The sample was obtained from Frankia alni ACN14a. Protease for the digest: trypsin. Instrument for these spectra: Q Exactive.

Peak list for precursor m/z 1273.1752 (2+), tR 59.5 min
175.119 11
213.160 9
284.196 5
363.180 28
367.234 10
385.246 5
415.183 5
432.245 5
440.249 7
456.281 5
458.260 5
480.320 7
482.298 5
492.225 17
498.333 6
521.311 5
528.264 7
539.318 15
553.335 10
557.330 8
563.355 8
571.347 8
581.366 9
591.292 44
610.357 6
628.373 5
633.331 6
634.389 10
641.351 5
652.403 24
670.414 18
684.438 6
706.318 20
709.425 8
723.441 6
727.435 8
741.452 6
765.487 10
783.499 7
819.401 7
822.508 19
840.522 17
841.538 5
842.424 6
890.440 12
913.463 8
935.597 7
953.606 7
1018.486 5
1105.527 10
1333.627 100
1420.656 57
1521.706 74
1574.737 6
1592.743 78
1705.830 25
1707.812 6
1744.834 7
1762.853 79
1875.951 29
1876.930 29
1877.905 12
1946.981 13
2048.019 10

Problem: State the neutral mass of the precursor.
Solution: The expression (m/z − 1.00728) × 2 evaluates to 2544.336 Da.

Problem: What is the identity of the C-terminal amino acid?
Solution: Arginine (R)

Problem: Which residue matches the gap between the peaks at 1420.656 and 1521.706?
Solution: Observed difference: 101.050. Matching residue: threonine (T). Residue mass: 101.048.

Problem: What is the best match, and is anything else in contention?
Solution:
1) VLLTATALGLATSPMSQAIDVEGMR (0.99)

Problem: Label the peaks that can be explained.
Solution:
| m/z | ion |
|---|---|
| 1333.627 | y12 |
| 1762.853 | y17 |
| 1592.743 | y15 |
| 1521.706 | y14 |
| 1420.656 | y13 |
| 591.292 | y5 |
| 1875.951 | y18 |
| 363.180 | y3 |
| 1705.830 | y16 |
| 652.403 | b7-H2O |
| 706.318 | y6 |
| 822.508 | b9-H2O |
| 670.414 | b7 |
| 840.522 | b9 |
| 492.225 | y4 |
| 1946.981 | y19 |
| 890.440 | y8 |
| 175.119 | y1 |
| 2048.019 | y20 |
| 765.487 | b8-H2O |
| 1105.527 | y10 |
| 581.366 | b6-H2O |
| 213.160 | b2 |
| 783.499 | b8 |
| 935.597 | b10-H2O |
| 480.320 | b5-H2O |
| 819.401 | y7 |
| 953.606 | b10 |
| 1744.834 | y17-H2O |
| 498.333 | b5 |
| 1574.737 | y15-H2O |
| 284.196 | internal-LGL |